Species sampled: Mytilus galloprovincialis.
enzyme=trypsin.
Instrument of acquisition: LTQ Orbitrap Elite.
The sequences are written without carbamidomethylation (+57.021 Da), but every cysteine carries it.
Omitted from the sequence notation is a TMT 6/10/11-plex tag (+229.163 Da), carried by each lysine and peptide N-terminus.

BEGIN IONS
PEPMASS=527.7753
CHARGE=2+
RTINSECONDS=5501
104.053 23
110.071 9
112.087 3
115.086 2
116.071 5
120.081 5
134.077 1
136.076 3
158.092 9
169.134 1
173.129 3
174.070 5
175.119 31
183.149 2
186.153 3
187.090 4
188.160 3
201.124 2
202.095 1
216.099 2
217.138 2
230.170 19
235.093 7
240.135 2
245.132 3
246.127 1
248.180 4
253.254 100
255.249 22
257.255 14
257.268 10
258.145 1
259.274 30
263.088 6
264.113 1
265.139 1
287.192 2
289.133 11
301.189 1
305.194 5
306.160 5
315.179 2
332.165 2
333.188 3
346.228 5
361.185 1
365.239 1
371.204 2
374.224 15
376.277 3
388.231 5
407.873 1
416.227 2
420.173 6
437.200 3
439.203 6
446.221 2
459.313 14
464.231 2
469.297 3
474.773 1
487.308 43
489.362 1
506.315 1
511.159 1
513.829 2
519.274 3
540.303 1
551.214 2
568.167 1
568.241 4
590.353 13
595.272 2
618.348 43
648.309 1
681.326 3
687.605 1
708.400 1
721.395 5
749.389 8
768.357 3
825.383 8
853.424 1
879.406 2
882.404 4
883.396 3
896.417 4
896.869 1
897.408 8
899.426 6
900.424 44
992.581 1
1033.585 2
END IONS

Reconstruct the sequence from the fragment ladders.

Given a precursor m/z of 527.7753 and a charge of 2+, the neutral mass equals 1053.536 Da.

y series (read from the C-terminus; start 19.018, water plus a proton):
y1 175.119: +156.101 = R
y2 306.160: +131.041 = M
y3 437.200: +131.040 = M
y4 568.241: +131.041 = M
y5 681.326: +113.085 = L/I
y6 768.357: +87.031 = S
The gap from the last y ion to the whole peptide (MH+) is 286.19, which corresponds to G with the terminal +229.16

The b ions, taken from the N-terminus, build up from a proton (1.007):
b1 287.192: +286.185 = G with the terminal +229.16
b2 374.224: +87.032 = S
b3 487.308: +113.084 = L/I
b4 618.348: +131.040 = M
b5 749.389: +131.041 = M
From the last b ion up to MH+ less water: 287.14 = a gap that could be M + R, or T + W

Result: GSLMMMR, 1053.534 Da (calculated). Note that the steps do not separate L from I.

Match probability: 99%
Explained peaks: 104.053 -> immonium M, 112.087 -> immonium R-NH3, 158.092 -> y1-NH3, 175.119 -> y1, 230.170 -> tag ion, 287.192 -> b1, 289.133 -> y2-NH3, 306.160 -> y2, 332.165 -> internal-SLM, 346.228 -> a2, 374.224 -> b2, 420.173 -> y3-NH3, 437.200 -> y3, 459.313 -> a3, 469.297 -> b3-H2O, 487.308 -> b3, 551.214 -> y4-NH3, 568.241 -> y4, 590.353 -> a4, 618.348 -> b4, 681.326 -> y5, 721.395 -> a5, 749.389 -> b5, 768.357 -> y6